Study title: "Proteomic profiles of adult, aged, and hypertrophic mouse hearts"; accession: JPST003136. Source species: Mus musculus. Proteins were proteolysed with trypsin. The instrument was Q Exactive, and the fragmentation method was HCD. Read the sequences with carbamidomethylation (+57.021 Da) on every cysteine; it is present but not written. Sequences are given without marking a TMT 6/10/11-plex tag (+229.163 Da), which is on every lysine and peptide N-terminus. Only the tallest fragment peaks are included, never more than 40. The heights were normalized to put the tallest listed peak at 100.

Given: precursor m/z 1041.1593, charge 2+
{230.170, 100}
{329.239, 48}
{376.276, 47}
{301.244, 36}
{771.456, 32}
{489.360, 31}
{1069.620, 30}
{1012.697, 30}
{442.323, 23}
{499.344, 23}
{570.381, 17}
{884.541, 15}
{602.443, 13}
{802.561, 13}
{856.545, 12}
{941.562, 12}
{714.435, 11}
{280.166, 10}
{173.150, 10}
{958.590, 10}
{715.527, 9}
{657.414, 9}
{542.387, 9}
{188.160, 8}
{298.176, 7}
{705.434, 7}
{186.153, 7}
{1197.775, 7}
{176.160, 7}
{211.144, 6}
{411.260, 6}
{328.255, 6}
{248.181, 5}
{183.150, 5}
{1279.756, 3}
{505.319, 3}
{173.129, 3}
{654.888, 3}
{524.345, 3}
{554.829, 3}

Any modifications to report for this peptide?
No reportable modification.

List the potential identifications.
VLGASGGIGQPLSLLLK
Reliability: very strong
Other contenders: none

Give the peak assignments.
internal-PL-CO = 183.15; internal-PL = 211.14; tag ion = 230.17; internal-PLS-H2O = 280.17; internal-PLS = 298.18; a(1) = 301.24; b(1) = 329.24; y(1) = 376.28; internal-PLSL = 411.26; b(2) = 442.32; y(2) = 489.36; b(3) = 499.34; internal-PLSLL = 524.35; a(4) = 542.39; b(4) = 570.38; y(3) = 602.44; b(5) = 657.41; b(6) = 714.44; y(4) = 715.53; b(7) = 771.46; y(5) = 802.56; a(8) = 856.55; b(8) = 884.54; b(9) = 941.56; y(7) = 1012.70; b(10) = 1069.62; y(9) = 1197.78; b(12) = 1279.76

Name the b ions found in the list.
b1, b2, b3, b4, b5, b6, b7, b8, b9, b10 and b12.

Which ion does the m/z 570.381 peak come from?
The peak at m/z 570.381 is b(4): the first 4 residues (VLGA), charge 1+.

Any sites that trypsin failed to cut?
Zero missed sites.

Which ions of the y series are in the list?
y1, y2, y3, y4, y5, y7 and y9.